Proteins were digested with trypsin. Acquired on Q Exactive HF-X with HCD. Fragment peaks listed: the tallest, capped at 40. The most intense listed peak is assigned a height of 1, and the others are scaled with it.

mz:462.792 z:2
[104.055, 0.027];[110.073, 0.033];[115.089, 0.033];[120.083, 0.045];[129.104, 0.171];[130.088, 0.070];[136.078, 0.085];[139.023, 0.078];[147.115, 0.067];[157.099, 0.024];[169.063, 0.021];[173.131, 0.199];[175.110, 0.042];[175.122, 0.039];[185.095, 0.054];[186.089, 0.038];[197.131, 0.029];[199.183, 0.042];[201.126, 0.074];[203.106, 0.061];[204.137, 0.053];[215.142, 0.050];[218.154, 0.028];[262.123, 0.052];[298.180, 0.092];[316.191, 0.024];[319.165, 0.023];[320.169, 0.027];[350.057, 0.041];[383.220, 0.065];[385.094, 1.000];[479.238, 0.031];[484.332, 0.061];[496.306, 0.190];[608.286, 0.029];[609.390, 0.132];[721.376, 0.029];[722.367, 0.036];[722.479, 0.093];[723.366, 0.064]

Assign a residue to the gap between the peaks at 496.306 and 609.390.
The residue mass of leucine or isoleucine (L/I) is 113.084, which matches the gap of 113.084.

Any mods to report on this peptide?
No, none to report.

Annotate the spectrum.
immonium H (110.073); a2 (175.110); y1 (175.122); b2-H2O (185.095); b2 (203.106); b3-H2O (298.180); b3 (316.191); y3 (383.220); y4 (496.306); y5 (609.390); y6 (722.479)

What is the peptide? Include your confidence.
* TTLIIAHR (firm, 98%)

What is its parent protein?
Multidrug resistance ABC transporter ATP-binding and permease protein (CKN69_01280, A0A7Z8D3A3, Carnobacterium divergens), residues 528 to 535 (other genes whose proteins hold it: 5).

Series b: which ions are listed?
b2 and b3.